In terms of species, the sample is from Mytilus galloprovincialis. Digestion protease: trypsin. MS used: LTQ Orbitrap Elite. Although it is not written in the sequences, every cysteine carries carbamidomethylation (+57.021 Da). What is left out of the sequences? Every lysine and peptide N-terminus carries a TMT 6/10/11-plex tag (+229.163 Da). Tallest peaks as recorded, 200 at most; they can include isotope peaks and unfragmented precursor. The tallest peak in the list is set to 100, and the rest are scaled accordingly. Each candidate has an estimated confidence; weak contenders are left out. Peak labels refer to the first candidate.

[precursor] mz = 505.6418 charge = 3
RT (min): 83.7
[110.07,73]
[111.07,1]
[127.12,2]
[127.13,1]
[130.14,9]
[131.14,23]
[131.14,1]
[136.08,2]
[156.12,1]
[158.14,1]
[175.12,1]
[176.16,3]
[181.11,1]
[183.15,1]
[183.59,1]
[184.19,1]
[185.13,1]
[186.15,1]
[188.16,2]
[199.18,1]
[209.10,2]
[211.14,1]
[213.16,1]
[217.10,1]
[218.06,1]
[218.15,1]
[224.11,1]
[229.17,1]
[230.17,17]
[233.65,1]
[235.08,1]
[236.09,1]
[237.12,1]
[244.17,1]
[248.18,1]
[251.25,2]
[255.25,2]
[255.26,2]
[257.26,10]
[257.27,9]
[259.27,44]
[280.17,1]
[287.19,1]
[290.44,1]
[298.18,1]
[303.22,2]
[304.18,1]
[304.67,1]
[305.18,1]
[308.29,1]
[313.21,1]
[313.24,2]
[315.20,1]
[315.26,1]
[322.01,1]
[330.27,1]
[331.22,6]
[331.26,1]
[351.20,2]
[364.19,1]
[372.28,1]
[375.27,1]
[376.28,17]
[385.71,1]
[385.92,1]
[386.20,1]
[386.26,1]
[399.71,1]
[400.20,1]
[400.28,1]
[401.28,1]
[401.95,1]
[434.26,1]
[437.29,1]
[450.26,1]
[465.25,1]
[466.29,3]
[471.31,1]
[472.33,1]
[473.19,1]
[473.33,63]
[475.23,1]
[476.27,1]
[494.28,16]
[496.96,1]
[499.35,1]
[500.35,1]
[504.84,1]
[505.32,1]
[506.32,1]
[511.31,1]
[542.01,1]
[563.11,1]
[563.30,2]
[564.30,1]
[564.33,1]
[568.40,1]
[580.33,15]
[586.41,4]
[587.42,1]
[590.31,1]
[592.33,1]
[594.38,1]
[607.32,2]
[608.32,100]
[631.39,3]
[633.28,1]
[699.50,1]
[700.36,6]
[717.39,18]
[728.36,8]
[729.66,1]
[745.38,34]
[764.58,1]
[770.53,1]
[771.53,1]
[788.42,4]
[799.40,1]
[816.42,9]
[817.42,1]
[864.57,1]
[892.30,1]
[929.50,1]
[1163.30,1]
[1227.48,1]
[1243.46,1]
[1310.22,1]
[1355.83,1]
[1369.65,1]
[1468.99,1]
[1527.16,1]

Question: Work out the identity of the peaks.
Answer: 376.28 -> y1 +K | 473.33 -> y2 +P | 586.41 -> y3 +I | 699.50 -> y4 +L | 770.53 -> y5 +A | 331.22 -> b1 +T | 494.28 -> b2 +Y | 608.32 -> b3 +N | 745.38 -> b4 +H | 816.42 -> b5 +A | 929.50 -> b6 +L | 465.25 -> b6^2 | 568.40 -> y3-H2O | 476.27 -> b2-H2O | 590.31 -> b3-H2O | 728.36 -> b4-NH3 | 364.19 -> b4-H2O^2 | 799.40 -> b5-NH3 | 399.71 -> b5-H2O^2 | 400.20 -> b5-NH3^2 | 303.22 -> a1 | 466.29 -> a2 | 580.33 -> a3 | 717.39 -> a4 | 788.42 -> a5 | 181.11 -> internal HA-CO | 183.15 -> internal IP-CO | 185.13 -> internal AL | 209.10 -> internal HA | 211.14 -> internal IP | 110.07 -> H immonium | 136.08 -> Y immonium | 230.17 -> tag ion | 127.12 -> reporter | 127.13 -> reporter | 130.14 -> reporter | 131.14 -> reporter | 131.14 -> reporter | 587.42 -> y3 M+1 | 771.53 -> y5 M+1 | 817.42 -> b5 M+1

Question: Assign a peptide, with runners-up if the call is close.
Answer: TYNHALIPK [0.99]